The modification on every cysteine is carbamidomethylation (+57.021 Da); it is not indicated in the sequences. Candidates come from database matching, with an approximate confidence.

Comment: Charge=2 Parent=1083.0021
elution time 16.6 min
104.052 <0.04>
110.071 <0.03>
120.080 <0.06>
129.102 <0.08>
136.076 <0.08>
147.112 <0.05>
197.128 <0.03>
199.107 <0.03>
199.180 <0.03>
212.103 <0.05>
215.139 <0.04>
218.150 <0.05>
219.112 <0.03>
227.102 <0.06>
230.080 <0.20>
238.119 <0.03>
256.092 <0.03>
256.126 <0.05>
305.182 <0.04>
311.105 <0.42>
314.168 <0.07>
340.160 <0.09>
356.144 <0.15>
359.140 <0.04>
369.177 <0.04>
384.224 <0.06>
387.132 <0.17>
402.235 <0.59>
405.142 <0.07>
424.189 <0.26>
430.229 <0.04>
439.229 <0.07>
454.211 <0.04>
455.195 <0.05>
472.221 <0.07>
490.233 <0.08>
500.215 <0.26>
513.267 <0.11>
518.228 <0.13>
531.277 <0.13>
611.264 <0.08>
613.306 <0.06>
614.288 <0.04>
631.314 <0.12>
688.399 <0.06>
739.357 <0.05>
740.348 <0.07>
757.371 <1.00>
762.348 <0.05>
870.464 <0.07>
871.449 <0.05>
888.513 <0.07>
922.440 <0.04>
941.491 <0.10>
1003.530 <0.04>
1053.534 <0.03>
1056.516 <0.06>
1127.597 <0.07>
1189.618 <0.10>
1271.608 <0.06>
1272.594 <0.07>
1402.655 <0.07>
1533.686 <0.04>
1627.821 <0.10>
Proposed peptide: NGM[Oxidation]TVLMMGSADALPEEPSAK (about even, 50%); else NGMTVLM[Oxidation]MGSADALPEEPSAK (about even, 50%)
Measured neutral mass: 2163.990 Da
Peak assignments for the leading candidate: 147.112 y1; 218.150 y2; 305.182 y3; 402.235 y4; 531.277 y5; 757.371 y7; 870.464 y8; 941.491 y9; 1056.516 y10; 1271.608 y13; 1402.655 y14; 1533.686 y15; 129.102 y1-H2O; 384.224 y4-H2O; 513.267 y5-H2O; 739.357 y7-H2O; 740.348 y7-NH3; 614.288 b6-H2O; 199.107 int PE-CO; 227.102 int PE; 238.119 int PSA-H2O; 256.126 int PSA; 356.144 int PEE; 611.264 int PEEPSA; 104.052 immonium M

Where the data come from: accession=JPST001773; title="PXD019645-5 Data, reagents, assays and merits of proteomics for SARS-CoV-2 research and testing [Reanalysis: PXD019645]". The protease used was trypsin. Data acquired on Orbitrap Fusion Lumos.